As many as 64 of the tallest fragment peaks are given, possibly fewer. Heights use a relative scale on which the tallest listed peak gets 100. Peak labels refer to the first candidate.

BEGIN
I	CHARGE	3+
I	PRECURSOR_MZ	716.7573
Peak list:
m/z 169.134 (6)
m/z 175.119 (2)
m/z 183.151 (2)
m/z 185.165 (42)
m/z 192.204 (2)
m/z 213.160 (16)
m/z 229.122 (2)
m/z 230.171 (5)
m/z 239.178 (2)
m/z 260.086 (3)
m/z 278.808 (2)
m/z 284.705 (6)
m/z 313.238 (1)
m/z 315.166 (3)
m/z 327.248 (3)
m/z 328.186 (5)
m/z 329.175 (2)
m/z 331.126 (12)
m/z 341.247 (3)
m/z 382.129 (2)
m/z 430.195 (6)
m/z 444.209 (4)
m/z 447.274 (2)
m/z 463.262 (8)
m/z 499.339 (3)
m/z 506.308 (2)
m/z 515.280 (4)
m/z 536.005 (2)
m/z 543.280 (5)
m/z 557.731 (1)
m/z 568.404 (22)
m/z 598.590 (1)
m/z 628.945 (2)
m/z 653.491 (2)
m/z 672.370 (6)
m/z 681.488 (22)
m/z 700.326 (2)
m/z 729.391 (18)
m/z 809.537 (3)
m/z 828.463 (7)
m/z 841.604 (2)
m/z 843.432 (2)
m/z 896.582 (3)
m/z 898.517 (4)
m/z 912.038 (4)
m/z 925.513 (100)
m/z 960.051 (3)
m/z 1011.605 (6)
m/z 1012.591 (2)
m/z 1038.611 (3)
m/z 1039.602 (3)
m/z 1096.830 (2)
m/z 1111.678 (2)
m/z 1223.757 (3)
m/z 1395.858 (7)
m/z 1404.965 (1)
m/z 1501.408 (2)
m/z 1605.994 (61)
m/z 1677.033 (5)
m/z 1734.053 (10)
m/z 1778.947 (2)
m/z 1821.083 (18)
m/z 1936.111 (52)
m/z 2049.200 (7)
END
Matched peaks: 175.119 -> y1+ | 185.165 -> a2+ | 213.160 -> b2+ | 230.171 -> intact tag | 328.186 -> b3+ | 331.126 -> internal DSGA | 463.262 -> y9++ | 543.280 -> b6+ | 568.404 -> internal PIK(tmt) | 672.370 -> y6+ | 681.488 -> internal PIK(tmt)I | 729.391 -> y7+ | 828.463 -> y8+ | 925.513 -> y9+ | 960.051 -> y17-NH3++ | 1223.757 -> b10+ | 1395.858 -> y11+ | 1605.994 -> y13+ | 1677.033 -> y14+ | 1734.053 -> y15+ | 1821.083 -> y16+ | 1936.111 -> y17+ | 2049.200 -> y18+
Assignment: VLDSGAPIK(tmt)IPVGPETLGR
Confidence: near certain, 99%
Lower-ranked matches: none
Modifications: a TMT 6/10/11-plex tag on K9
Formula: C94[13C]4H167N24[15N]O28
Intensity explained: 80%
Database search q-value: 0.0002
Protein match: ATP synthase F(1) complex catalytic subunit beta, mitochondrial (Atp5f1b, P56480)
Protein positions: 125-143

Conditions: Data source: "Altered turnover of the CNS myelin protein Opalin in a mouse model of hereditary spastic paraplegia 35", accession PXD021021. The biological source of the sample is Mus musculus. Sample conditions: material: brain myelin; mixed conditions: wild type and FA2H knockout at 6, 13 and 17 months. Digestion protease: trypsin. Mass spectrometer: LTQ Orbitrap Velos. Where isotope peaks gave a fragment's charge, it was converted to its singly charged m/z.